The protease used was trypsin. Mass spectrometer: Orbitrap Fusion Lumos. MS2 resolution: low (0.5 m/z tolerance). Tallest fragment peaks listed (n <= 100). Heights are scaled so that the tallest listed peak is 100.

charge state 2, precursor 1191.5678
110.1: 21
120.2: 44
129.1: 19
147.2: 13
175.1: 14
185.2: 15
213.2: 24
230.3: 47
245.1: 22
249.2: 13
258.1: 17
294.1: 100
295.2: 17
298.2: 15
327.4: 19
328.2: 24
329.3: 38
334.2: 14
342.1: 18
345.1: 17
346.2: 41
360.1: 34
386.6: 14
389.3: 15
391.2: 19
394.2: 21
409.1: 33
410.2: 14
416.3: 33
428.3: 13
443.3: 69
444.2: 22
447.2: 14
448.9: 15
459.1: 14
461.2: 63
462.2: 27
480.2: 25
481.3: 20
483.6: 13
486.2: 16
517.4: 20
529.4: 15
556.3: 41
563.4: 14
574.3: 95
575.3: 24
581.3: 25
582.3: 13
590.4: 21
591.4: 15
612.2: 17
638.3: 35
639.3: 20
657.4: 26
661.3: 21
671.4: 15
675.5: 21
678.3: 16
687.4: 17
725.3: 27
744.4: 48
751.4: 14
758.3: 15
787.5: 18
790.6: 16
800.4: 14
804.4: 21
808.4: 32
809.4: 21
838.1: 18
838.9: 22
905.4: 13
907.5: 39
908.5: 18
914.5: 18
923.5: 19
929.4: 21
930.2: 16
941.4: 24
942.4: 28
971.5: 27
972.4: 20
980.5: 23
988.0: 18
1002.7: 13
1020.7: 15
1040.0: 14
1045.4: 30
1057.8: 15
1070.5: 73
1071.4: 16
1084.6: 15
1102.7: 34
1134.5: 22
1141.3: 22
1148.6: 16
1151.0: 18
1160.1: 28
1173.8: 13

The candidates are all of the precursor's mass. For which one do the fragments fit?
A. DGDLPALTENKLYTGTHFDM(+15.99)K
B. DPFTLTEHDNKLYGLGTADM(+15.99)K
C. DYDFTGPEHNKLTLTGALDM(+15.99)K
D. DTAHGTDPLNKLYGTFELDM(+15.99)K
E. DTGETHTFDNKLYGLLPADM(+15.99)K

B, which is DPFTLTEHDNKLYGLGTADM(+15.99)K. A count of matched b and y ions gives 8 for A, 21 for B, 8 for C, 7 for D and 7 for E.

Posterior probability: 0.99
Peak assignments: 110.1 (imm H) | 120.2 (imm F) | 129.1 (y1-H2O) | 147.2 (y1) | 185.2 (a2) | 213.2 (b2) | 294.1 (y2) | 342.1 (b3-H2O) | 360.1 (b3) | 409.1 (y3) | 443.3 (b4-H2O) | 444.2 (b4-H2O isotope) | 461.2 (b4) | 480.2 (y4) | 556.3 (b5-H2O) | 574.3 (b5) | 575.3 (b5 isotope) | 581.3 (y5) | 638.3 (y6) | 657.4 (b6-H2O) | 675.5 (b6) | 751.4 (y7) | 804.4 (b7) | 808.4 (y8) | 809.4 (y8 isotope) | 941.4 (b8) | 971.5 (y9) | 972.4 (y9 isotope) | 1084.6 (y10)